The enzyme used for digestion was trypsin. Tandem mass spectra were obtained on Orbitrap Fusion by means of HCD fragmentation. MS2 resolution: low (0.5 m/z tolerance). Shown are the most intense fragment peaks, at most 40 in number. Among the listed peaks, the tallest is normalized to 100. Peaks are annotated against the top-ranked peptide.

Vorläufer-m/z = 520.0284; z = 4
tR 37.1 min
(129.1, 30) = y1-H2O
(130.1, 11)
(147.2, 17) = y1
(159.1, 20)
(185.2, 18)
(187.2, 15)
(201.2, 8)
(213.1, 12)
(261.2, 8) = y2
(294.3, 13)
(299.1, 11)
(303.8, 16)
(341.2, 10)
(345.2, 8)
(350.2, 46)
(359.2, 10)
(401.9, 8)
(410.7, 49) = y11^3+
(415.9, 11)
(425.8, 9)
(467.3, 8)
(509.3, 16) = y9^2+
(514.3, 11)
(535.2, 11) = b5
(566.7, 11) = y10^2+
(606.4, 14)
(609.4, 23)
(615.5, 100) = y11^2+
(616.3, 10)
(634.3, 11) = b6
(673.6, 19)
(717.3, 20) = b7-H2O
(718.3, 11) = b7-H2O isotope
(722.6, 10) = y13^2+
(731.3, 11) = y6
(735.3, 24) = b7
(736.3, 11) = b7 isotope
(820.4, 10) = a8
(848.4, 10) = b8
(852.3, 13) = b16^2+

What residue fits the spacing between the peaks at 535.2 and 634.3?
A residue mass of 99.1, that of valine (V), matches the observed gap of 99.1.

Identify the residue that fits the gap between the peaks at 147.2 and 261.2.
The match is asparagine (N): gap 114.0, residue mass 114.0.

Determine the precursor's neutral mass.
Subtract 1.00728 from the m/z and multiply the result by 4: 2076.084 Da.

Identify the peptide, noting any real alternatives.
GGRYTVTLPDGTKVEELNK
Est. probability: 0.99
Close rivals: n/a

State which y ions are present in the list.
y1, y2, y6, y9, y10, y11 and y13.